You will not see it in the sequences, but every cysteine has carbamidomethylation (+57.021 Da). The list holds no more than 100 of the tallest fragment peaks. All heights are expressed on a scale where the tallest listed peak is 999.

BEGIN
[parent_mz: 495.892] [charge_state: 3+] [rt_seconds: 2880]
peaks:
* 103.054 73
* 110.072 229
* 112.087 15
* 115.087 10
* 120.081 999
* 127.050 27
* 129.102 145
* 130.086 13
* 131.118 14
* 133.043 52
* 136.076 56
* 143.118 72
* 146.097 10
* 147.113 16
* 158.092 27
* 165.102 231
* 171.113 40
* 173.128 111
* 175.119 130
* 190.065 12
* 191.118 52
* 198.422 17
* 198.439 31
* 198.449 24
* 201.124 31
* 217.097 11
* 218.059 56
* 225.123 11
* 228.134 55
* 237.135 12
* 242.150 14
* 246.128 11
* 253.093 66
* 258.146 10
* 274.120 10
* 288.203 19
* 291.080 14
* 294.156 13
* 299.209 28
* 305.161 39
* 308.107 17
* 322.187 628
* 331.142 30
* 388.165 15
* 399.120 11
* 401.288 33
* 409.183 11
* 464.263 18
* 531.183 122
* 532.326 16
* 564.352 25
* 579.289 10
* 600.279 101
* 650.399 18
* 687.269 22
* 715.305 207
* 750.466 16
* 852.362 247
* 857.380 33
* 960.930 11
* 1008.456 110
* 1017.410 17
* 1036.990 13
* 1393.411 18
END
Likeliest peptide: FCGLGVHDYDFR
Confidence: 99%
Modifications: only the fixed ones | Intensity explained: 74% | Bond coverage: 7 of 11 | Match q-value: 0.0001 | Order not fixed by the main ion series: F1-C2, G3-L4, G5-V6, Y9-D10
Fragment assignments: 110.072: immonium H; 112.087: immonium R-NH3; 120.081: immonium F; 133.043: immonium C(cam); 136.076: immonium Y; 143.118: int(GL-CO); 158.092: y1-NH3; 171.113: int(GL); 175.119: y1; 190.065: int(CG-CO); 218.059: int(CG); 228.134: int(GLG); 237.135: int(VH); 253.093: int(HD); 294.156: int(GVH); 305.161: y2-NH3; 308.107: b2; 322.187: y2; 331.142: int(CGL); 388.165: int(CGLG); 409.183: int(GVHD); 531.183: int(HDYD); 600.279: y4; 715.305: y5; 852.362: y6; 1008.456: y8

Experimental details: Source organism: Schistosoma mansoni. Experimental condition: material: esophageal fragment; time: adult, 45 days after mouse infection. Proteins were cut into peptides with trypsin.